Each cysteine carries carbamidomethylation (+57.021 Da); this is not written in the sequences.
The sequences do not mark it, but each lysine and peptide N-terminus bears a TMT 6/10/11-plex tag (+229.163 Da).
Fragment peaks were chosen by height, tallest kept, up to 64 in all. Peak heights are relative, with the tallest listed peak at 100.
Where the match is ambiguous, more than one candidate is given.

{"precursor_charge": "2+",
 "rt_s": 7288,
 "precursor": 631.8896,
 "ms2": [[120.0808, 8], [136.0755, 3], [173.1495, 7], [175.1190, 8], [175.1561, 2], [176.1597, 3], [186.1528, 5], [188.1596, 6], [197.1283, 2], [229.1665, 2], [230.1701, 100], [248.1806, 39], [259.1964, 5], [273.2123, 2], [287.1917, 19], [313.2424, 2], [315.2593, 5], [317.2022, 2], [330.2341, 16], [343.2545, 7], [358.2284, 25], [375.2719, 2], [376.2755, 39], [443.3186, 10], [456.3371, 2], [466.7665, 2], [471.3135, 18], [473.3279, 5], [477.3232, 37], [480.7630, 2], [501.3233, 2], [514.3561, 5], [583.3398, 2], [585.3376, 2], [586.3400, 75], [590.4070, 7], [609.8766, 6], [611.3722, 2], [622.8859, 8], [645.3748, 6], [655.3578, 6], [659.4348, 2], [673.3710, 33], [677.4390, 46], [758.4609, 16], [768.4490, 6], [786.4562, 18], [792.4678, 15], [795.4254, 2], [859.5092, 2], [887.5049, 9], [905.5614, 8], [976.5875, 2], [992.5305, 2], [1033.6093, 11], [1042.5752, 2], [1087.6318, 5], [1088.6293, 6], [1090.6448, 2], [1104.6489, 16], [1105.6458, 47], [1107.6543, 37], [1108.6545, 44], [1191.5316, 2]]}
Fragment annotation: 376.2755 = y1; 477.3232 = y2; 590.4070 = y3; 677.4390 = y4; 792.4678 = y5; 976.5875 = y7; 287.1917 = b1; 358.2284 = b2; 471.3135 = b3; 586.3400 = b4; 673.3710 = b5; 786.4562 = b6; 887.5049 = b7; 659.4348 = y4-H2O; 655.3578 = b5-H2O; 768.4490 = b6-H2O; 259.1964 = a1; 330.2341 = a2; 443.3186 = a3; 645.3748 = a5; 758.4609 = a6; 859.5092 = a7; 622.8859 = precursor-H2O++; 230.1701 = cleaved tag
Sequence: GALDSITK
ID confidence: firm
Alternatives: none found
Mods: only the fixed ones; Theoretical neutral mass: 1261.7647 Da; Error: -0.1 ppm; Organism: Homo sapiens; Observed mass: 1261.765 Da; Order not shown by the fragments: none

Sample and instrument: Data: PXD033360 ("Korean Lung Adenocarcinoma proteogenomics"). The specimen is from Homo sapiens. Sample conditions: material: lung tissue; clinical group: never-smoker lung adenocarcinoma without EGFR or ALK alteration; extract: tryptic peptides, high-pH reversed-phase fraction, global proteome; fraction: 2. Protease for the digest: trypsin. Fragment spectra were generated by HCD and measured on Q Exactive.